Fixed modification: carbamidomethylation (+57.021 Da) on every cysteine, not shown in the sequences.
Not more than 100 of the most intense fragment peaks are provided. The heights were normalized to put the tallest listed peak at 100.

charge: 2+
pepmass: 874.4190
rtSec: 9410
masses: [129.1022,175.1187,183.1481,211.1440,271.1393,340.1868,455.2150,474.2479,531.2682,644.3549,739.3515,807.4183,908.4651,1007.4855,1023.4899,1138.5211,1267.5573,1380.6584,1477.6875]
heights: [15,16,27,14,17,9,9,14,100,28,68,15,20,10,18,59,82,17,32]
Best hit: VGNPLEDDTYIGPMAR, 98%
Elemental formula: C75H118N20O26S
Monoisotopic mass: 1746.8247 Da
Error: -0.7 ppm
Explained intensity: 98%
Bonds covered: 11 of 15
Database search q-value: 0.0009
From protein: NAD+-dependent succinate semialdehyde dehydrogenase (sad-II, Q88I50)
Protein positions: 296-311
Species: Pseudomonas putida
Observed mass: 1746.823 Da
Ion assignments:
ion	m/z
y1 +R	175.1187
y4 +PMA	474.2479
y5 +G	531.2682
y6 +I	644.3549
y7 +Y	807.4183
y8 +T	908.4651
y9 +D	1023.4899
y10 +D	1138.5211
y11 +E	1267.5573
y12 +L	1380.6584
y13 +P	1477.6875
y13++	739.3515
b3 +VGN	271.1393
a2	129.1022
internal PL-CO	183.1481
internal PL	211.1440
internal PLE	340.1868
internal PLED	455.2150

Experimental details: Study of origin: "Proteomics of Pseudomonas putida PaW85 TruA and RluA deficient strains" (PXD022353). Source organism: Pseudomonas putida KT2440. Sample conditions: strain: PaW85 (KT2440 isogenic); material: whole cells; genotype: wild type; medium: M9 glucose + casamino acids; time: mid-log phase. Digest: trypsin. Spectra from LTQ Orbitrap XL.